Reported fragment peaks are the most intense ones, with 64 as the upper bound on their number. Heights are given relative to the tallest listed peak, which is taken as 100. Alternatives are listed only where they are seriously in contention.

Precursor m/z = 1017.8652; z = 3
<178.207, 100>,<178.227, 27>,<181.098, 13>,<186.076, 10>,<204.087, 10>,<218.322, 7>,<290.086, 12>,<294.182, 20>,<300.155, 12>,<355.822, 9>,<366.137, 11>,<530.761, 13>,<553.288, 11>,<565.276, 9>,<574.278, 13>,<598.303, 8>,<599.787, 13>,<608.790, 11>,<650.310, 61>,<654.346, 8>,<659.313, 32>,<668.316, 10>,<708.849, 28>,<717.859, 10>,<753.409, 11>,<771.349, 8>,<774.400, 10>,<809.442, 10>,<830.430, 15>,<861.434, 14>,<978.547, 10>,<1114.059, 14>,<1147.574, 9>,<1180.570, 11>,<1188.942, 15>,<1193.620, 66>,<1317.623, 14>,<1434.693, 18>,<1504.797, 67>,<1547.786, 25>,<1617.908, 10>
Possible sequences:
* SIHAHGVQTESSTVIPTLPGETLTYVWK: 90%
Error: +0.8 ppm | Intensity explained: 46% | Backbone bonds with an ion: 8 of 27 | Residues whose order the peaks leave open: S1-Q8, T9-E10, S12-T13, P16-L18, P19-T22, L23-K28
Assignments: 809.44 = y6, 1193.62 = y10, 1504.80 = y13, 1617.91 = y14, 830.43 = b8, 530.76 = b10^2, 574.28 = b11^2, 668.32 = b13^2, 1434.69 = b14, 717.86 = b14^2, 1547.79 = b15, 774.40 = b15^2, 565.28 = b11-H2O^2, 608.79 = b12-H2O^2, 1317.62 = b13-H2O, 659.31 = b13-H2O^2, 708.85 = b14-H2O^2

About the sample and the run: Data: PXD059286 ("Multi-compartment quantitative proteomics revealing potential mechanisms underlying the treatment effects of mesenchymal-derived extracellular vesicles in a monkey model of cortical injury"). Biological source: Macaca mulatta. Sample conditions: material: depleted plasma; health: cortical injury of primary motor cortex; time: 14 days after injury (before second infusion). For digestion, trypsin was used. MS instrument: Orbitrap Fusion Lumos | fragmentation: HCD.